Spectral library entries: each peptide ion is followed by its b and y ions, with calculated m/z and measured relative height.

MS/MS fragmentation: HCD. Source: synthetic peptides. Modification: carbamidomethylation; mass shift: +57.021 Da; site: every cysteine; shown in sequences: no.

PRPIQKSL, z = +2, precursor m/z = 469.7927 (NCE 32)
• 132.1019=130 [y1]
• 219.1339=370 [y2]
• 232.6526=30 [b4^2]
• 254.1611=529 [b2]
• 296.6819=100 [b5^2]
• 347.2289=140 [y3]
• 360.7294=180 [b6^2]
• 404.2454=749 [b7^2]
• 421.2664=10 [y7^2]
• 464.2980=400 [b4]
• 475.2875=30 [y4]
• 592.3566=999 [b5]
• 685.4243=100 [y6]
• 720.4515=649 [b6]
• 807.4835=30 [b7]
• 841.5254=30 [y7]

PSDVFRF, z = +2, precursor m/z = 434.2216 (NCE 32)
• 166.0863=589 [y1]
• 185.0921=110 [b2]
• 300.1190=80 [b3]
• 322.1874=60 [y2]
• 351.6821=30 [b6^2]
• 399.1874=10 [b4]
• 469.2558=120 [y3]
• 568.3242=380 [y4]
• 683.3511=330 [y5]
• 770.3832=999 [y6]

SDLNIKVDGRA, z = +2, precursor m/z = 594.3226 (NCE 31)
• 203.0663=227 [b2]
• 303.1775=681 [y3]
• 316.1503=227 [b3]
• 323.1876=45 [y6^2]
• 379.7296=45 [y7^2]
• 418.2045=272 [y4]
• 430.1932=590 [b4]
• 436.7511=363 [y8^2]
• 493.2931=772 [y9^2]
• 517.2729=636 [y5]
• 543.2773=182 [b5]
• 549.7988=45 [b10^2]
• 550.8066=136 [y10^2]
• 645.3679=999 [y6]
• 758.4519=318 [y7]
• 770.4407=45 [b7]
• 872.4948=227 [y8]
• 885.4677=136 [b8]

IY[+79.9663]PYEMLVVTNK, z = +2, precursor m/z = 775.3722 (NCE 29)
• 147.1128=40 [y1]
• 261.1557=60 [y2]
• 357.1210=999 [b2]
• 362.2034=110 [y3]
• 461.2718=130 [y4]
• 560.3402=90 [y5]
• 597.3154=350 [y10^2]
• 617.2371=10 [b4]
• 673.4243=70 [y6]
• 718.8302=80 [y11^2]
• 746.2797=10 [b5]
• 804.4648=110 [y7]
• 877.3202=40 [b6]
• 933.5074=180 [y8]
• 990.4042=30 [b7]
• 1089.4727=40 [b8]
• 1096.5707=80 [y9]
• 1193.6234=859 [y10]
• 1436.6531=30 [y11]

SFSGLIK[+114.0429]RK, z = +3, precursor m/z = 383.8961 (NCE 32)
• 147.1128=30 [y1]
• 235.1077=120 [b2]
• 303.2139=100 [y2]
• 329.7216=170 [y4^2]
• 386.2636=280 [y5^2]
• 414.7743=370 [y6^2]
• 458.2903=999 [y7^2]
• 531.8246=80 [y8^2]
• 545.3518=450 [y3]
• 658.4359=460 [y4]
• 771.5200=100 [y5]
• 828.5414=100 [y6]
• 915.5734=40 [y7]

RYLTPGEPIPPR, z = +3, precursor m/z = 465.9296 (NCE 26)
• 175.1190=80 [y1]
• 185.1159=70 [y3^2]
• 272.1717=40 [y2]
• 290.1843=490 [y5^2]
• 344.6925=40 [b6^2]
• 369.2245=999 [y3]
• 409.2138=70 [b7^2]
• 431.7427=70 [y8^2]
• 433.2558=90 [b3]
• 457.7402=220 [b8^2]
• 482.3085=80 [y4]
• 534.3035=549 [b4]
• 579.3613=959 [y5]
• 688.3777=350 [b6]
• 765.4254=40 [y7]
• 817.4203=849 [b7]

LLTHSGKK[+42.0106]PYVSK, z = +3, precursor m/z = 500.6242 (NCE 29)
• 147.1128=260 [y1]
• 227.1754=190 [b2]
• 234.1448=120 [y2]
• 297.1683=70 [y5^2]
• 333.2133=30 [y3]
• 382.2211=90 [y6^2]
• 454.2716=140 [b8^2]
• 518.2953=170 [y9^2]
• 584.3297=280 [b10^2]
• 586.8248=290 [y10^2]
• 593.3293=410 [y5]
• 633.8639=40 [b11^2]
• 637.3486=999 [y11^2]
• 677.3799=40 [b12^2]
• 693.8906=400 [y12^2]
• 737.4304=70 [b7]
• 763.4349=40 [y6]
• 948.5513=40 [y8]
• 1035.5834=150 [y9]

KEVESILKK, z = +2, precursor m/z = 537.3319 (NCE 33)
• 147.1128=881 [y1]
• 258.1448=119 [b2]
• 275.2078=405 [y2]
• 357.2133=143 [b3]
• 388.2918=214 [y3]
• 486.2558=71 [b4]
• 573.2878=119 [b5]
• 588.4079=238 [y5]
• 686.3719=262 [b6]
• 717.4505=309 [y6]
• 799.4560=428 [b7]
• 816.5189=928 [y7]
• 927.5510=190 [b8]
• 945.5615=999 [y8]

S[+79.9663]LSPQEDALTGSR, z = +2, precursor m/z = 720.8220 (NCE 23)
• 175.1190=10 [y1]
• 262.1510=20 [y2]
• 281.0897=100 [b2]
• 319.1725=60 [y3]
• 368.1217=170 [b3]
• 420.2201=80 [y4]
• 533.3042=30 [y5]
• 537.2647=999 [y10^2]
• 580.7808=270 [y11^2]
• 604.3413=30 [y6]
• 719.3682=60 [y7]
• 722.2756=10 [b6]
• 848.4108=50 [y8]
• 976.4694=20 [y9]
• 1073.5222=450 [y10]
• 1160.5542=50 [y11]

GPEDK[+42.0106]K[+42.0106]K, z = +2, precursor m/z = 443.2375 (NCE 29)
• 147.1128=350 [y1]
• 155.0815=699 [b2]
• 284.1241=140 [b3]
• 317.2183=460 [y2]
• 399.1510=90 [b4]
• 414.7267=999 [y6^2]
• 487.3239=280 [y3]
• 569.2566=30 [b5]
• 602.3508=739 [y4]
• 731.3934=999 [y5]

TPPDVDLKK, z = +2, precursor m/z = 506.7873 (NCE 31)
• 147.1128=120 [y1]
• 199.1077=250 [b2]
• 275.2078=50 [y2]
• 388.2918=110 [y3]
• 407.7371=190 [y7^2]
• 456.2635=619 [y8^2]
• 503.3188=20 [y4]
• 602.3872=100 [y5]
• 625.2828=20 [b6]
• 717.4141=80 [y6]
• 738.3668=20 [b7]
• 814.4669=999 [y7]
• 911.5197=20 [y8]

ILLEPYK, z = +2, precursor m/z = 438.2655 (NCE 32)
• 147.1128=110 [y1]
• 227.1754=180 [b2]
• 310.1761=120 [y2]
• 407.2289=999 [y3]
• 536.2715=80 [y4]
• 649.3555=300 [y5]
• 762.4396=200 [y6]

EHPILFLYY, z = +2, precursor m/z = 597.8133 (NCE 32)
• 182.0812=799 [y1]
• 267.1088=260 [b2]
• 345.1445=619 [y2]
• 364.1616=70 [b3]
• 369.2027=10 [b6^2]
• 425.7447=20 [b7^2]
• 477.2456=190 [b4]
• 590.3297=430 [b5]
• 737.3981=999 [b6]
• 850.4822=839 [b7]
• 1013.5455=160 [b8]